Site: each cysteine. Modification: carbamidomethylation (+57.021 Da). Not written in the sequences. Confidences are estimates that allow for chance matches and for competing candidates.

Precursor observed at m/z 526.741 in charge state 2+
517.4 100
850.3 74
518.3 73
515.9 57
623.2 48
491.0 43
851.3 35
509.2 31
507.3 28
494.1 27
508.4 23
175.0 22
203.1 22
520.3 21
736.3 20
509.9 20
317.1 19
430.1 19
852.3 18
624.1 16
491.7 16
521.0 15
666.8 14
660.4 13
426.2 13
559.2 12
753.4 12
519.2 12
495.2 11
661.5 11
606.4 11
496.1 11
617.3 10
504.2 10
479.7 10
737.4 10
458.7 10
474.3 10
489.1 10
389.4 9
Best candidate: AMNLEMESK, probability 99%
Modifications: none
Chemical formula: C42H73N11O16S2
Bond coverage: 5 of 8
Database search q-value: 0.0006
What each peak is: 175.0: a2, 203.1: b2, 317.1: b3, 430.1: b4, 491.0: y8++, 494.1: y4, 495.2: y4 M+1, 517.4: p-H2O++, 559.2: b5, 623.2: y5, 624.1: y5 M+1, 736.3: y6, 737.4: y6 M+1, 850.3: y7, 851.3: y7 M+1

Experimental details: Protein digestion was performed with trypsin. Note that fragmentation was by CID. Fragment masses are of low resolution, good to about 0.5 m/z.